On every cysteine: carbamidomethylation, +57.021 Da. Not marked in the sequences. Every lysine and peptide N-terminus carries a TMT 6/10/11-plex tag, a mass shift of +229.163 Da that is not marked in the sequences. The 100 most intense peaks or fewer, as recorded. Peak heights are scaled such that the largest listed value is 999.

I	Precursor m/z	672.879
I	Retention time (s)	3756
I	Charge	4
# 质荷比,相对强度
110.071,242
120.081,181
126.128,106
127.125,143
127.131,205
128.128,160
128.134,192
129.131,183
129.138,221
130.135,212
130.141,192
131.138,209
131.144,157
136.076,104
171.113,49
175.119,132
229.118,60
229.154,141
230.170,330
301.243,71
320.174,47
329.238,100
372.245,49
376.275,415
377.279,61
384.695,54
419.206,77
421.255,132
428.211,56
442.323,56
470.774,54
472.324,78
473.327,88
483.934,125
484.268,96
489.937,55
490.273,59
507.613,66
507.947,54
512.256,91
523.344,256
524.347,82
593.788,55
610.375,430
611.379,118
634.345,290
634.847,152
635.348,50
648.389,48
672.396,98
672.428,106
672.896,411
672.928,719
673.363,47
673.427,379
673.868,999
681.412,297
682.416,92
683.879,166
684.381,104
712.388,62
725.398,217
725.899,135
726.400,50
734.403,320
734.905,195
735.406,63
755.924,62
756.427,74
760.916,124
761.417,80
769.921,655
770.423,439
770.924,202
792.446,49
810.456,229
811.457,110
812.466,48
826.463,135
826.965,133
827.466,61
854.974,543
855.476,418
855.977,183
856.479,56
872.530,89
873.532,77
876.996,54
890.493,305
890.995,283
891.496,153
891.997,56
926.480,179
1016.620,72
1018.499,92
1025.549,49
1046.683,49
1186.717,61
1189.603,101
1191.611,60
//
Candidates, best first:
1. AAPLSRDPTEVTAIGAVEASFK	99%
PTMs: only the fixed ones | Elemental formula: C114[13C]8H200N28[15N]2O37 | Matched intensity: 64% | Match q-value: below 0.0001 | Source protein: Pyruvate kinase PKLR (Pklr, P53657) | Protein positions: 444-465
What each peak is: b13++ 769.921 | b15++ 854.974 | b13++ isotope 770.423 | y3 610.375 | b15++ isotope 855.476 | y1 376.275 | intact tag 230.170 | b12++ 734.403 | b16++ 890.493 | y4 681.412 | b10++ 634.345 | b16++ isotope 890.995 | y2 523.344 | y5 810.456 | reporter ion 129.138 | b12-H2O++ 725.398 | reporter ion 130.135 | reporter ion 131.138 | reporter ion 127.131 | b13++ 2nd isotope 770.924 | b12++ isotope 734.905 | reporter ion 130.141 | reporter ion 128.134 | reporter ion 129.131 | b15++ 2nd isotope 855.977 | immonium F 120.081 | b11++ 683.879 | reporter ion 128.128 | reporter ion 131.144 | b16++ 2nd isotope 891.496 | b10++ isotope 634.847 | reporter ion 127.125 | b14++ 826.463 | b12-H2O++ isotope 725.899 | b14++ isotope 826.965 | b13-H2O++ 760.916 | y3 isotope 611.379 | y5 isotope 811.457 | reporter ion 126.128 | b11++ isotope 684.381 | y4 isotope 682.416 | y2 isotope 524.347 | b13-H2O++ isotope 761.417 | b12++ 2nd isotope 735.406 | b14++ 2nd isotope 827.466 | y1 isotope 377.279 | EV internal 229.118 | b15++ 3rd isotope 856.479 | b16++ 3rd isotope 891.997 | b7++ 470.774 | b10++ 2nd isotope 635.348 | b12-H2O++ 2nd isotope 726.400 | IG internal 171.113 | y5-H2O 792.446 | b2 372.245 | y5 2nd isotope 812.466

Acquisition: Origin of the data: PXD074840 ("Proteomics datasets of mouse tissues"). Taxon: Mus musculus. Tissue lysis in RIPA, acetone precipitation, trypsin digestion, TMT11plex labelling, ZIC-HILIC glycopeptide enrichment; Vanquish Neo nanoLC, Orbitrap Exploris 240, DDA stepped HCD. Sample details: strain: C57BL/6N; sex: male and female mixed in TMT set. Proteolysis was carried out with trypsin. Tandem mass spectra were obtained on Orbitrap Exploris 240 by means of HCD fragmentation.